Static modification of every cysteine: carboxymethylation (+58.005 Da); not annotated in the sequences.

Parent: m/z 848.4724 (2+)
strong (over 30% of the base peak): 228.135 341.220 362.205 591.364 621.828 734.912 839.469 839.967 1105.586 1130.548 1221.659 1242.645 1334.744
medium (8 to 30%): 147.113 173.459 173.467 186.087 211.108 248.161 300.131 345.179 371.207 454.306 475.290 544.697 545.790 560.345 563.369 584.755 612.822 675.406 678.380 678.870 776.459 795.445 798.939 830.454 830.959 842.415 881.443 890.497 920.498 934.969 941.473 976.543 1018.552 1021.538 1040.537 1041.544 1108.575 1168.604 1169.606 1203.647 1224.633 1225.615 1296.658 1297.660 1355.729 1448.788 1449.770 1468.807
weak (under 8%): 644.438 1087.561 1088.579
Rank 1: VQLLHSQNTSLINTK [0.99]
PTMs: none; Intensity explained: 74%; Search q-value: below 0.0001; Measured neutral mass: 1694.930 Da; Residues the ladder does not order: none
Peak identities: 1242.645 y11, 1105.586 y10, 341.220 b3, 839.967 p-NH3++, 362.205 y3, 839.469 p-H2O++, 1334.744 b12, 228.135 b2, 621.828 y11++, 734.912 y13++, 591.364 b5, 1221.659 b11, 1355.729 y12, 1018.552 y9, 475.290 y4, 1468.807 y13, 248.161 y2, 563.369 a5, 1203.647 b11-H2O, 1108.575 b10, 1448.788 b13, 454.306 b4, 612.822 y11-H2O++, 147.113 y1, 545.790 b10-H2O++, 890.497 y8, 798.939 y14++, 345.179 y3-NH3, 675.406 y6, 776.459 y7, 1021.538 b9, 920.498 b8, 211.108 b2-NH3, 1224.633 y11-H2O, 1225.615 y11-NH3
Probable co-eluting peptide: GQNVQQVM[Oxidation]YATGALAK (2+, m/z 847.93): 186.087 b2, 300.131 b3, 560.345 y6, 941.473 y9, 1168.604 y11, 1296.658 y12

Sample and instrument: The sample derives from Sus scrofa. Conditions of this sample: material: vocal fold; treatment: native (not decellularized). The protease here was trypsin. Data acquired on Orbitrap Fusion.